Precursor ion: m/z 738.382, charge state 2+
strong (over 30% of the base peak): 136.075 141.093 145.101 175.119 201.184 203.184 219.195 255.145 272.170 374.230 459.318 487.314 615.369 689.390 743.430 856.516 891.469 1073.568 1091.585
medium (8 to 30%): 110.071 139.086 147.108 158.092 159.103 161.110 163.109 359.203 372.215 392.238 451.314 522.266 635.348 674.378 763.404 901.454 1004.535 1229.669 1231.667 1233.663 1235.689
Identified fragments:
136.08: imm Y
158.09: y1-NH3
175.12: y1
255.15: y2-NH3
272.17: y2
359.20: y3
487.31: b2-H3PO4
522.27: y4
615.37: b3-H3PO4
635.35: y5
689.39: prec-H3PO4^2
743.43: b4-H3PO4
763.40: y6
856.52: b5-H3PO4
891.47: y7
1004.54: y8
ID: [iTRAQ8plex]-S[Phospho]IQQLYSPR
Estimated confidence: 99%
Modifications: an iTRAQ 8-plex tag on the N-terminus and phosphorylation on S1
Formula: C55[13C]7H103N17[15N]O21P
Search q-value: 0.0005

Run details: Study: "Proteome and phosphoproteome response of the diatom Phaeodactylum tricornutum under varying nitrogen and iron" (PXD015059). Organism(s): Phaeodactylum tricornutum. Recorded for this sample: material: cells. Protein digestion was performed with trypsin. Measured on LTQ Orbitrap Velos.